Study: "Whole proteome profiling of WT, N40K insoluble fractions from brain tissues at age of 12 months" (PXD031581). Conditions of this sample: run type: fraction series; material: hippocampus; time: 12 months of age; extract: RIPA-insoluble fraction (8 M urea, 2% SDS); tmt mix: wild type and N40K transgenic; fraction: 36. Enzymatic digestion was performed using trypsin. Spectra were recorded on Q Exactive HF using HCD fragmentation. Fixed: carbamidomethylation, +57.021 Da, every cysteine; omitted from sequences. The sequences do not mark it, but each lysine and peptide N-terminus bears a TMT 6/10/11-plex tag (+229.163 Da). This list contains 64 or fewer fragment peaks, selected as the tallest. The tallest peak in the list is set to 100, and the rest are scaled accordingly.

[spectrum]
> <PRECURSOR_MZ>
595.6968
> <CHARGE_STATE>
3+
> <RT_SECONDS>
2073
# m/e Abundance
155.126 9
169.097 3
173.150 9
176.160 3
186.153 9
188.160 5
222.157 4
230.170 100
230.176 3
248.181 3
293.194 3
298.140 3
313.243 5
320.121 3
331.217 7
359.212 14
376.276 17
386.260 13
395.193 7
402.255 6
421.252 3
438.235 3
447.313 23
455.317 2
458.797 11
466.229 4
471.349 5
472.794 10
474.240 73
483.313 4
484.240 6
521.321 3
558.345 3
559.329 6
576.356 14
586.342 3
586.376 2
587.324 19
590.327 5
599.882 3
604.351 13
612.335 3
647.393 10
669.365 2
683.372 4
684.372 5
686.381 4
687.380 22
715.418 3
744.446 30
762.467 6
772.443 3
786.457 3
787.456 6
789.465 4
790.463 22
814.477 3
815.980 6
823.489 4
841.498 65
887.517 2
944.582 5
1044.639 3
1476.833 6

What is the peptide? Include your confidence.
EDIKPPAEAK
Match confidence: 99%

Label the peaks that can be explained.
| m/z | ion |
|---|---|
| 376.276 | y1 |
| 447.313 | y2 |
| 576.356 | y3 |
| 647.393 | y4 |
| 744.446 | y5 |
| 841.498 | y6 |
| 421.252 | y6++ |
| 599.882 | y7++ |
| 359.212 | b1 |
| 474.240 | b2 |
| 587.324 | b3 |
| 944.582 | b4 |
| 472.794 | b4++ |
| 521.321 | b5++ |
| 558.345 | y3-H2O |
| 823.489 | y6-H2O |
| 331.217 | a1 |
| 559.329 | a3 |
| 169.097 | int PA |
| 298.140 | int PAE |
| 395.193 | int PPAE |
| 455.317 | int KP |
| 466.229 | int PPAEA |
| 471.349 | int IK |
| 586.376 | int DIK |
| 230.170 | intact tag |